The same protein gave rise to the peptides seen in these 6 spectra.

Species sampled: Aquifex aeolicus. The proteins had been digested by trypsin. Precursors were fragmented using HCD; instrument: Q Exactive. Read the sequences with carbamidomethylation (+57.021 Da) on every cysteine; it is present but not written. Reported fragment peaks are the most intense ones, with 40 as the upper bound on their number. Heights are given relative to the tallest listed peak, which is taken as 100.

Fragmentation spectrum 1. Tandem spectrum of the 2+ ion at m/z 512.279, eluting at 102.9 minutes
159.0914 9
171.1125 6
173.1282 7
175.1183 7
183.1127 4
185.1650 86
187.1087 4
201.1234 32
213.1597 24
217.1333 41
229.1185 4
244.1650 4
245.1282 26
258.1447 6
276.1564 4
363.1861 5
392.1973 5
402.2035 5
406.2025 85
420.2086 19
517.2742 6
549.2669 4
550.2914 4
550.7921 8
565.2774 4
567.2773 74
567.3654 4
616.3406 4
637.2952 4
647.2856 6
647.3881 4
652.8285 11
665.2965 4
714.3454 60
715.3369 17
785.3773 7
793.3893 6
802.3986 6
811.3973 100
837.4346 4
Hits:
1. LVPFFGSEK 99%
Peak assignments: 276.1564 y2, 363.1861 y3, 420.2086 y4, 567.2773 y5, 714.3454 y6, 811.3973 y7, 406.2025 y7^2, 213.1597 b2, 258.1447 y2-18, 549.2669 y5-18, 793.3893 y7-18, 185.1650 a2, 217.1333 internal PF-28, 245.1282 internal PF, 392.1973 internal PFF, 665.2965 internal PFFGSE

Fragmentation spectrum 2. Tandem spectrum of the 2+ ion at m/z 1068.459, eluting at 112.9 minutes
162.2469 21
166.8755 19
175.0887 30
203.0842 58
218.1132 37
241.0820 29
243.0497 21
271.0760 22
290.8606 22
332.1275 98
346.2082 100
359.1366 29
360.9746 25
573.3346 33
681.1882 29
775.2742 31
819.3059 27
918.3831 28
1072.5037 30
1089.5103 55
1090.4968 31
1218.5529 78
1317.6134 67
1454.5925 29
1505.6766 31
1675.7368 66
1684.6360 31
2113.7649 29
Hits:
1. MAEEN(deam)GWVEEEEEQVKAQ 95%
Peak assignments: 218.1132 y2, 346.2082 y3, 573.3346 y5, 1089.5103 y9, 1218.5529 y10, 1317.6134 y11, 1675.7368 y14, 203.0842 b2, 332.1275 b3, 819.3059 b7, 175.0887 a2, 359.1366 internal N(deam)GW

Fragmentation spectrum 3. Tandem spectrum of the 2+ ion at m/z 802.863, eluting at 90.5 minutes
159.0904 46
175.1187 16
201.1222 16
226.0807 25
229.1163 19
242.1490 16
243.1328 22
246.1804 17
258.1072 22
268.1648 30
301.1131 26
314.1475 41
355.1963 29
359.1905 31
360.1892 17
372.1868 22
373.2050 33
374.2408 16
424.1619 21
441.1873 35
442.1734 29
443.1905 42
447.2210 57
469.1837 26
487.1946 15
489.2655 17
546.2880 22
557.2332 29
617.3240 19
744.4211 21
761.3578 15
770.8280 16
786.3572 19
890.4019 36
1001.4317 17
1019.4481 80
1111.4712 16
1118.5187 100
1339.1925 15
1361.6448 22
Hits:
1. ENGWVEEEEEQVK 90%
Peak assignments: 246.1804 y2, 374.2408 y3, 761.3578 y6, 890.4019 y7, 1019.4481 y8, 1118.5187 y9, 1361.6448 y11, 301.1131 b3, 487.1946 b4, 372.1868 y6-18^2, 1001.4317 y8-18, 226.0807 b2-18, 469.1837 b4-18, 201.1222 internal VE-28, 229.1163 internal VE, 258.1072 internal EQ, 159.0904 immonium W

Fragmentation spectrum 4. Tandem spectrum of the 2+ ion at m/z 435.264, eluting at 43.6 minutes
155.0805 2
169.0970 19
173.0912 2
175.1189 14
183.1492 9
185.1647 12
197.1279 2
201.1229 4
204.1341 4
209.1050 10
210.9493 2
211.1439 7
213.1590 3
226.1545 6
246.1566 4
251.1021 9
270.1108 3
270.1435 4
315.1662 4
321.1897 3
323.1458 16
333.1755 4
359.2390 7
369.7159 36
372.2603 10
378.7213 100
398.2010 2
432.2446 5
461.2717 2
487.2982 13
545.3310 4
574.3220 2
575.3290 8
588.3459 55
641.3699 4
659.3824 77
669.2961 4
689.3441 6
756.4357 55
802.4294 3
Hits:
1. IPATQIAR 99%
Peak assignments: 175.1189 y1, 246.1566 y2, 359.2390 y3, 487.2982 y4, 588.3459 y5, 659.3824 y6, 756.4357 y7, 378.7213 y7^2, 211.1439 b2, 641.3699 y6-18, 321.1897 y6-18^2, 369.7159 y7-18^2, 183.1492 a2, 155.0805 internal AT-18, 169.0970 internal PA, 173.0912 internal AT, 270.1435 internal PAT, 398.2010 internal PATQ

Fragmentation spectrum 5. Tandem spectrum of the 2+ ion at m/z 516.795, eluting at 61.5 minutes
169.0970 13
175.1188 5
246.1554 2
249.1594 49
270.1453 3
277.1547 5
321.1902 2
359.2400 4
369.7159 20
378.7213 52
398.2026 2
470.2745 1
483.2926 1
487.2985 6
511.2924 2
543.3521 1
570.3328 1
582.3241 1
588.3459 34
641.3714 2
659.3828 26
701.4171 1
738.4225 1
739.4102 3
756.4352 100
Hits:
1. YIPATQIAR 99%
Peak assignments: 175.1188 y1, 246.1554 y2, 359.2400 y3, 487.2985 y4, 588.3459 y5, 659.3828 y6, 756.4352 y7, 378.7213 y7^2, 277.1547 b2, 470.2745 y4-17, 570.3328 y5-18, 641.3714 y6-18, 321.1902 y6-18^2, 738.4225 y7-18, 739.4102 y7-17, 369.7159 y7-18^2, 249.1594 a2, 169.0970 internal PA, 270.1453 internal PAT, 398.2026 internal PATQ, 582.3241 internal PATQIA

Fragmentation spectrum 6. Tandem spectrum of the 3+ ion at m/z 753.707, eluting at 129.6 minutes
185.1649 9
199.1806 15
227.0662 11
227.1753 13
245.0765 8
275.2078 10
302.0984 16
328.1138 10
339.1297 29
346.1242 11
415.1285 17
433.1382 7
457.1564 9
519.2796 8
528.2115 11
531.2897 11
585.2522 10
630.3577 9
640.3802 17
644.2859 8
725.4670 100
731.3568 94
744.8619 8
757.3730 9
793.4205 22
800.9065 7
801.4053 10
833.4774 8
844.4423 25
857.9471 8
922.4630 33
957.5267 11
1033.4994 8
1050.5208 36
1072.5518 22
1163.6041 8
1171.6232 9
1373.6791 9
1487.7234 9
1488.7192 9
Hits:
1. EN(deam)GMIIINSDVDIIPDEDKK 95%
Peak assignments: 275.2078 y2, 519.2796 y4, 731.3568 y6, 844.4423 y7, 957.5267 y8, 1072.5518 y9, 1171.6232 y10, 1373.6791 y12, 1487.7234 y13, 800.9065 y14^2, 245.0765 b2, 302.0984 b3, 433.1382 b4, 227.0662 b2-18, 415.1285 b4-18, 528.2115 b5-18, 457.1564 internal PDED, 585.2522 internal PDEDK, 801.4053 y14^2 isotope, 1488.7192 y13 isotope

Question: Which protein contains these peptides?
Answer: Ferredoxin oxidoreductase gamma subunit (forG2, O67231).

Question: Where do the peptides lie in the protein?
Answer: LVPFFGSEK (36-44), ENGMIIINSDVDIIPDEDKK (96-115), YIPATQIAR (126-134), IPATQIAR (127-134), MAEENGWVEEEEEQVKAQ (213-230), ENGWVEEEEEQVK (216-228).

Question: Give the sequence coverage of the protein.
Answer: Coverage = 56/230 residues = 24%.